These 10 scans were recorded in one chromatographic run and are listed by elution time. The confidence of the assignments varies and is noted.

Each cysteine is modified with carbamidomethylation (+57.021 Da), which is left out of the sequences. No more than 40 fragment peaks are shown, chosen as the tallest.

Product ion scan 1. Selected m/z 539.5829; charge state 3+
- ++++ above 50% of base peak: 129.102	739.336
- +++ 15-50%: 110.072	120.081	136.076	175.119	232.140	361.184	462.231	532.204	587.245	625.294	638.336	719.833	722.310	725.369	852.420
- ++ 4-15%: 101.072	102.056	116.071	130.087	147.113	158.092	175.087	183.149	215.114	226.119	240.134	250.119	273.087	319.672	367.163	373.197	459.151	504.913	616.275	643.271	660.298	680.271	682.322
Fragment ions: 102.056: imm. E, 120.081: imm. F, 136.076: imm. Y, 158.092: y1-17, 175.119: y1, 215.114: y2-17, 232.140: y2, 361.184: y3, 462.231: y4, 625.294: y5, 722.310: y6-17, 739.336: y6, 852.420: y7
Candidate peptides: {"[+42.0106]-M[+15.9949]FNGEKINYTEGR": "very high, 99%"}
Calculated monoisotopic mass: 1615.7301 Da; Intensity explained: 54%; Precursor neutral mass: 1615.727 Da

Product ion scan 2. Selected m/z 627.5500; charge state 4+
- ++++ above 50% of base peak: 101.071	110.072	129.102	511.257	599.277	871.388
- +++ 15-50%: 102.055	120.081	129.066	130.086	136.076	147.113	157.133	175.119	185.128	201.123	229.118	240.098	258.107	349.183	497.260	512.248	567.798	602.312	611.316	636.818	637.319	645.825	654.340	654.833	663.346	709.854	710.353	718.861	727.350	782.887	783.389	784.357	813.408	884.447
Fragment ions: 101.071: imm. Q, 102.055: imm. E, 110.072: imm. H, 136.076: imm. Y, 175.119: y1, 201.123: int(LS), 258.107: int(QQ[+0.9840]), 349.183: y3, 511.257: b9^2, 512.248: y4, 567.798: b10^2, 599.277: y5, 602.312: b11-18^2, 611.316: b11^2, 645.825: b12-18^2, 654.833: b12^2, 709.854: b13-18^2, 710.353: b13-17^2, 718.861: b13^2, 783.389: b14^2, 784.357: y7, 813.408: b7, 871.388: y8, 884.447: b8
Candidate peptides: {"RLLEGEDAHLSSQQ[+0.9840]ASGQSYSSR": "moderate, 65%", "RLLEGEDAHLSSQQASGQSYSSR as its M+1 isotope": "very low, 30%", "RLLEGEDAHLSSQ[+0.9840]QASGQSYSSR": "very low, 5%"}
Precursor neutral mass: 2506.171 Da

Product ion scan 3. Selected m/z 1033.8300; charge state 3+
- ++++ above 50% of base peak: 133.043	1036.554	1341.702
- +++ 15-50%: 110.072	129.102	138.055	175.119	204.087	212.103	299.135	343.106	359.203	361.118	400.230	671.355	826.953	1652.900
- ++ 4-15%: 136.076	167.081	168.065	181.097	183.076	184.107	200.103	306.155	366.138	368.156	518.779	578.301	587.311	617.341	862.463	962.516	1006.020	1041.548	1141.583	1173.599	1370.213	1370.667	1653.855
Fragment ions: 110.072: imm. H, 133.043: imm. C(cam), 175.119: y1, 183.076: b2-18, 184.107: int(PN-28), 200.103: int(GAA), 212.103: int(PN), 299.135: int(PNS), 306.155: int(PAH), 343.106: b3-18, 361.118: b3, 400.230: y3, 518.779: y9^2, 578.301: y10-18^2, 587.311: y10^2, 617.341: int(PTLPAH), 671.355: y12^2, 826.953: y15^2, 862.463: y16^2, 1036.554: y9, 1141.583: y23^2, 1173.599: y10, 1341.702: y12, 1652.900: y15
Candidate peptides: {"EACPNSSASNASGAAAPTLPAHPSTLTHPQR as its M+1 isotope": "high, 90%"}
Calculated monoisotopic mass: 3097.4636 Da; Intensity explained: 74%; Precursor neutral mass: 3098.468 Da (M+1 peak)

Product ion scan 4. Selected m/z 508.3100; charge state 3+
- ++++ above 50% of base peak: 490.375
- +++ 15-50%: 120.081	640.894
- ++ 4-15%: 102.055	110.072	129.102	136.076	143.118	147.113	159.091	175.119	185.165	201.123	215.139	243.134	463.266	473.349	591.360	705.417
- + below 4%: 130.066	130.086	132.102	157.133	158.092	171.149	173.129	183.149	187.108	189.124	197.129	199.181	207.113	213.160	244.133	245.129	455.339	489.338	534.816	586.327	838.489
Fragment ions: 102.055: imm. E, 158.092: y1-17, 175.119: y1, 215.139: a2, 243.134: b2, 534.816: y9^2, 586.327: y5, 591.360: y10^2, 640.894: y11^2, 705.417: y12^2, 838.489: y7-17
Candidate peptides: {"LEVLNVLRNPLSR": "high, 90%"}
Calculated monoisotopic mass: 1521.8991 Da; Intensity explained: 23%; Precursor neutral mass: 1521.908 Da

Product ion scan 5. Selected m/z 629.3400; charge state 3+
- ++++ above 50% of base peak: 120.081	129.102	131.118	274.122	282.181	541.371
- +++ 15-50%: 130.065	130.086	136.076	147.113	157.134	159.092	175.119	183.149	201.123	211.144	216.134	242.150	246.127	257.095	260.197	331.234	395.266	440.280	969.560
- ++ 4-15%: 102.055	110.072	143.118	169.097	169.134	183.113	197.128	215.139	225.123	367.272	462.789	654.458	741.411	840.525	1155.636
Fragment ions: 102.055: imm. E, 129.102: y1-18, 130.086: y1-17, 147.113: y1, 159.092: imm. W, 246.127: a2, 260.197: y2, 274.122: b2, 282.181: int(AIP), 331.234: y3, 395.266: int(AIPL), 541.371: y5, 654.458: y6, 840.525: y8, 969.560: y9, 1155.636: y10
Candidate peptides: {"LCIQ[+0.9840]SKWEDAIPLALK": "high, 90%", "LCIQSKWEDAIPLALK as its M+1 isotope": "very low, 5%"}
A deamidated peptide is hard to tell from a heavier isotope of the unmodified one.
Calculated monoisotopic mass: 1885.0019 Da; Intensity explained: 55%; Precursor neutral mass: 1884.998 Da

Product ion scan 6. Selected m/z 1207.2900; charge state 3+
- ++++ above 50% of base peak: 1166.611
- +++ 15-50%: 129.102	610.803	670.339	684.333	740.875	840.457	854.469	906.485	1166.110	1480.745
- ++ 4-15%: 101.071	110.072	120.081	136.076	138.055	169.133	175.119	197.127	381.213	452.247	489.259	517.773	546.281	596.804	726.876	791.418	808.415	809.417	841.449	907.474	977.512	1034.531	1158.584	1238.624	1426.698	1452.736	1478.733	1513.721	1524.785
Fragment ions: 101.071: imm. Q, 110.072: imm. H, 120.081: b2-17^2, 136.076: imm. Y, 169.133: int(PV-28), 175.119: y1, 197.127: int(PV), 489.259: b8^2, 517.773: b9^2, 546.281: b10^2, 610.803: b11^2, 670.339: y11^2, 684.333: b12^2, 740.875: b13^2, 809.417: y6, 840.457: b7, 906.485: y7, 977.512: b8, 1034.531: b9, 1238.624: y10, 1426.698: y12, 1478.733: b27-17^2, 1480.745: b13, 1513.721: y13
Candidate peptides: {"RVVQELDHGGEFIPVTSLQSSTGFQPYCLVVR as its M+1 isotope": "high, 90%"}
Calculated monoisotopic mass: 3617.8301 Da; Intensity explained: 56%; Precursor neutral mass: 3618.848 Da (M+1 peak)

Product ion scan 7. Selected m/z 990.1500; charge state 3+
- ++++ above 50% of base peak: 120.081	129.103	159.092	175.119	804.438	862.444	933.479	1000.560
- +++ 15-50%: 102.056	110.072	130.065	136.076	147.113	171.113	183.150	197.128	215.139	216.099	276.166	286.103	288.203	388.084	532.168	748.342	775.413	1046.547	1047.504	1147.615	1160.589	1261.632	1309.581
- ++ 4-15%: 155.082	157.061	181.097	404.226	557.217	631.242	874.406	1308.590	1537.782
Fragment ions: 102.056: imm. E, 120.081: imm. F, 159.092: imm. W, 175.119: y1, 197.128: int(TL-18), 215.139: int(TL), 216.099: int(TN), 276.166: y2, 404.226: y3, 775.413: y7, 862.444: y8, 874.406: b7, 933.479: y9, 1046.547: y10, 1160.589: y11, 1261.632: y12, 1308.590: b11
Candidate peptides: {"KENCTLQFESAWVLTNIASGNSLQTR as its M+1 isotope": "very low, 35%", "KEN[+0.9840]CTLQFESAWVLTNIASGNSLQTR": "very low, 30%", "KENCTLQ[+0.9840]FESAWVLTNIASGNSLQTR": "very low, 20%"}
Precursor neutral mass: 2967.428 Da (M+1 peak)

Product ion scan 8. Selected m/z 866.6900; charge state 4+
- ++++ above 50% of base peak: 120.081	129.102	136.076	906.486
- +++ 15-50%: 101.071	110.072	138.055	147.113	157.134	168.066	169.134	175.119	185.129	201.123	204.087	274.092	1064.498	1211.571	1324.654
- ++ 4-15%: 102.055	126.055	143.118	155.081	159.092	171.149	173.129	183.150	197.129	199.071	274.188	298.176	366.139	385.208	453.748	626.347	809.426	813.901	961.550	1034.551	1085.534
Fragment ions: 101.071: imm. Q, 102.055: imm. E, 110.072: imm. H, 120.081: imm. F, 136.076: imm. Y, 169.134: int(PV-28), 171.149: a2, 173.129: int(VT-28), 175.119: y1, 197.129: int(PV), 201.123: int(VT), 274.188: y2, 298.176: int(PVT), 385.208: int(PVTS), 453.748: y7^2, 626.347: int(PVTSLQ), 906.486: y7, 1034.551: y8, 1064.498: b10, 1211.571: b11, 1324.654: b12
Candidate peptides: {"VVQELDHGGEFIPVTSLQSSTGFQPYCLVVR as its M+1 isotope": "high, 90%"}
Calculated monoisotopic mass: 3461.7289 Da; Intensity explained: 61%; Precursor neutral mass: 3462.731 Da (M+1 peak)

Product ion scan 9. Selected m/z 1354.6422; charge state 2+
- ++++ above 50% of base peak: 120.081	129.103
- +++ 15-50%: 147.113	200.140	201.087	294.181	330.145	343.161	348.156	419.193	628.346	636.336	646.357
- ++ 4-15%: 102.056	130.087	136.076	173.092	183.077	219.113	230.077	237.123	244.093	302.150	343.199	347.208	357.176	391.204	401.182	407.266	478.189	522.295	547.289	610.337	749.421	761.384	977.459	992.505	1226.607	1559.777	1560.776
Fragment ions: 102.056: a1, 120.081: imm. F, 129.103: y1-18, 130.087: y1-17, 136.076: imm. Y, 147.113: y1, 173.092: a2, 183.077: b2-18, 200.140: int(AK), 201.087: b2, 219.113: int(AF), 230.077: int(ND), 244.093: int(NE), 294.181: y2, 330.145: b3-18, 343.161: int(LND), 343.199: int(KVD), 347.208: int(FAK), 348.156: b3, 357.176: int(NEL), 401.182: b4-18, 407.266: y3, 419.193: b4, 522.295: y4, 547.289: b5, 628.346: b6-18, 636.336: y5, 646.357: b6, 749.421: y6, 761.384: b7, 977.459: b9, 992.505: y8, 1226.607: y10, 1559.777: y13, 1560.776: y13+i
Candidate peptides: {"EAFAKVDTDGN[+0.9840]GYISFNELNDLFK": "high, 95%"}
Calculated monoisotopic mass: 2707.2653 Da; Intensity explained: 95%; Precursor neutral mass: 2707.270 Da

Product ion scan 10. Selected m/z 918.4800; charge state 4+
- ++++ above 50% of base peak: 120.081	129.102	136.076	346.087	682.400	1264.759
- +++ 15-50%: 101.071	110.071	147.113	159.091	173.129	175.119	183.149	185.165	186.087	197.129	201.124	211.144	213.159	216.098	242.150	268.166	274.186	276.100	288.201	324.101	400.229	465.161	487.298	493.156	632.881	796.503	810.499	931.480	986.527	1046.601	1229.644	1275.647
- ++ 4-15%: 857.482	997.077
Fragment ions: 101.071: imm. Q, 120.081: imm. F, 173.129: int(SL-28), 175.119: y1, 183.149: int(LP-28), 185.165: int(IV-28), 186.087: int(GQ), 201.124: int(SL), 211.144: int(LP), 213.159: int(IV), 216.098: int(SQ), 242.150: int(QI), 346.087: b3, 400.229: y4, 465.161: a4, 493.156: b4, 632.881: y12^2, 682.400: y7, 796.503: y15^2, 810.499: y8, 997.077: y19^2, 1046.601: y20^2, 1264.759: y12
Candidate peptides: {"DDDFLGGAECSLGQIVSSQVLTLPLMLKPGKPAGR as its M+1 isotope": "high, 90%"}
Calculated monoisotopic mass: 3668.8906 Da; Intensity explained: 61%; Precursor neutral mass: 3669.891 Da (M+1 peak)

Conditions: Sample organism: Homo sapiens. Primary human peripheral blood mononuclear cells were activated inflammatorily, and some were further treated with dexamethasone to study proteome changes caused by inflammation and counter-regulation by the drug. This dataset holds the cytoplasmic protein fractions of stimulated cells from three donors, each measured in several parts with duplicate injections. Sample conditions: material: peripheral blood mononuclear cells; treatment: inflammatory stimulation; extract: cytoplasmic protein fraction; method: Q Exactive, shotgun LC-MS/MS. The proteins underwent trypsin digestion. Which fragmentation method? HCD.